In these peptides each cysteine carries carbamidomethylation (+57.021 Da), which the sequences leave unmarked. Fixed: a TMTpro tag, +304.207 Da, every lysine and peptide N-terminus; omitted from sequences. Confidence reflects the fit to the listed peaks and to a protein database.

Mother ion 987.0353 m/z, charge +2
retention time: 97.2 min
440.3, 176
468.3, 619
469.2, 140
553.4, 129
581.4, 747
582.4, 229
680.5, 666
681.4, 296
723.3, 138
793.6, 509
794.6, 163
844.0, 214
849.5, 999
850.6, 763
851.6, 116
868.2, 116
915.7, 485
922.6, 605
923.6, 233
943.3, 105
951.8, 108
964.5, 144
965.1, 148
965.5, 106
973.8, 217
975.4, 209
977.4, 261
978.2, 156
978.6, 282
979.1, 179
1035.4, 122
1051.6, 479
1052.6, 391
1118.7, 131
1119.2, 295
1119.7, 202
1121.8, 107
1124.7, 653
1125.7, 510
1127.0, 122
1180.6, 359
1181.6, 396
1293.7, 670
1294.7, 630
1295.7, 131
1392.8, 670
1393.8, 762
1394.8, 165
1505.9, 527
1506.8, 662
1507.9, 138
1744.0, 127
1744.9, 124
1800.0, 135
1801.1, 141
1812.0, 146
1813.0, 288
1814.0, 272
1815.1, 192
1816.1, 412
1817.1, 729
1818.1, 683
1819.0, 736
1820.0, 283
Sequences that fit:
#1 YIVLESDFTNNVVR (prob. 99%)
Modified residues: only the fixed ones | Precursor error: -1.5 ppm | Share of listed intensity explained: 49% | Bond coverage: 7 of 13 | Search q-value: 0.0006 | Order not fixed by the main ion series: F8-R14
Marked peaks: 440.3 -> a1, 468.3 -> b1, 469.2 -> b1 13C, 553.4 -> a2, 581.4 -> b2, 582.4 -> b2 13C, 680.5 -> b3, 681.4 -> b3 13C, 793.6 -> b4, 794.6 -> b4 13C, 849.5 -> y7, 922.6 -> b5, 923.6 -> b5 13C, 964.5 -> y8, 978.2 -> precursor-H2O^2, 1051.6 -> y9, 1052.6 -> y9 13C, 1124.7 -> b7, 1125.7 -> b7 13C, 1180.6 -> y10, 1293.7 -> y11, 1294.7 -> y11 13C, 1392.8 -> y12, 1505.9 -> y13

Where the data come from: Material from Macaca mulatta was analysed. Conditions of this sample: run type: fraction series; material: seminal fluid; mixed conditions: pre-THC, moderate THC, heavy THC and post-discontinuation samples plus pooled reference. Proteins were subjected to digestion with trypsin. Instrument: Orbitrap Fusion. Expect fragment mass errors of up to 0.5 m/z.